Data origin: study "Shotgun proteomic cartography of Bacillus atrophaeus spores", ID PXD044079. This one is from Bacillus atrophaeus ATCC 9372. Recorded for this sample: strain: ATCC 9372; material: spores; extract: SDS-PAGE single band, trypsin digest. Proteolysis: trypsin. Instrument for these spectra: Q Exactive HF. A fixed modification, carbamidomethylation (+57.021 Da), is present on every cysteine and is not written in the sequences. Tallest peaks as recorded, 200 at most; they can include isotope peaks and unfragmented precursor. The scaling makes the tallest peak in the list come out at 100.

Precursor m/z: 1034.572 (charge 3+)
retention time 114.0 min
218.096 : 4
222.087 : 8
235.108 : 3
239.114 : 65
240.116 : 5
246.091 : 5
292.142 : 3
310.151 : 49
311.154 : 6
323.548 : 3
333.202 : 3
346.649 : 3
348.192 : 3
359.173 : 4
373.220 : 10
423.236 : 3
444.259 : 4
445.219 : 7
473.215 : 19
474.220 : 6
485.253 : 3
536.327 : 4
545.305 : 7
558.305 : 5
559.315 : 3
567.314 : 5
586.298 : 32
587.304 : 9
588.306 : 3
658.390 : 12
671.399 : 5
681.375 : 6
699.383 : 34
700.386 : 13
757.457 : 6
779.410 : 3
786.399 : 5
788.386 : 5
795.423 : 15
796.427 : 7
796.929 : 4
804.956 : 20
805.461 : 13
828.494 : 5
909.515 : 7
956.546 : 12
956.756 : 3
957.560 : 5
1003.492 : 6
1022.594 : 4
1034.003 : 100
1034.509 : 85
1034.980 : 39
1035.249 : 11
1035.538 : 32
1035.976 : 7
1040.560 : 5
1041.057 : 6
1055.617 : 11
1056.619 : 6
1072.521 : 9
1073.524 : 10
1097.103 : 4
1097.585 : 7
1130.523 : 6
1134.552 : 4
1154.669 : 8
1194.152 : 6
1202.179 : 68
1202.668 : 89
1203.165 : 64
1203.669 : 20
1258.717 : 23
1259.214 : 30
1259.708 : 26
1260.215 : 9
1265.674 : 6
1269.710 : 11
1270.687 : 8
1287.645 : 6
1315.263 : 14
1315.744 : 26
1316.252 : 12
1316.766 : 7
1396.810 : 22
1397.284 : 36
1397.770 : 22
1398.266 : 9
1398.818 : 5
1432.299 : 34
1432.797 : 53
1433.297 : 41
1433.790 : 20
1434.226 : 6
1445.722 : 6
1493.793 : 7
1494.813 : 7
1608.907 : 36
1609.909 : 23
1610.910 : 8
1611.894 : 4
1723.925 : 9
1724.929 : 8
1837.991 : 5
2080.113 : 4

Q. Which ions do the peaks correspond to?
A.
m/z 235.108: internal AY
m/z 239.114: b2
m/z 240.116: b2 iso1
m/z 292.142: b3-H2O
m/z 310.151: b3
m/z 311.154: b3 iso1
m/z 348.192: internal AYL
m/z 373.220: y3
m/z 444.259: y4
m/z 445.219: a4
m/z 473.215: b4
m/z 474.220: b4 iso1
m/z 485.253: internal HAYL
m/z 545.305: y5
m/z 558.305: a5
m/z 567.314: internal PLLNE
m/z 586.298: b5
m/z 587.304: b5 iso1
m/z 588.306: b5 iso2
m/z 658.390: y6
m/z 681.375: b6-H2O
m/z 699.383: b6
m/z 700.386: b6 iso1
m/z 757.457: y7
m/z 804.956: y15^2
m/z 805.461: y15^2 iso1
m/z 828.494: y8
m/z 909.515: b8
m/z 956.546: y9
m/z 1022.594: b9
m/z 1040.560: y19^2
m/z 1041.057: y19^2 iso1
m/z 1055.617: y10
m/z 1056.619: y10 iso1
m/z 1097.103: y20^2
m/z 1154.669: y11
m/z 1202.179: y22^2
m/z 1258.717: y23^2
m/z 1259.214: y23^2 iso1
m/z 1259.708: y23^2 iso2
m/z 1260.215: y23^2 iso3
m/z 1265.674: b11
m/z 1269.710: y12
m/z 1270.687: b23-NH3^2
m/z 1315.263: y24^2
m/z 1432.299: y26^2
m/z 1432.797: y26^2 iso1
m/z 1433.297: y26^2 iso2
m/z 1433.790: y26^2 iso3
m/z 1493.793: b13
m/z 1608.907: y15
m/z 1609.909: y15 iso1
m/z 1610.910: y15 iso2
m/z 1723.925: y16
m/z 1724.929: y16 iso1
m/z 2080.113: y19

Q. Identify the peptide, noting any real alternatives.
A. THAYLLPLLNEIDPNKDVVQAVITAPTR
Confidence: 99%

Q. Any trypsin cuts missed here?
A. Missed sites: 1, after K16.

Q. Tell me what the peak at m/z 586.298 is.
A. The ion b5 gives the peak at m/z 586.298; it corresponds to the first 5 residues (THAYL), charge 1+.

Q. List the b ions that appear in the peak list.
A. b2, b3, b4, b5, b6, b8, b9, b11 and b13.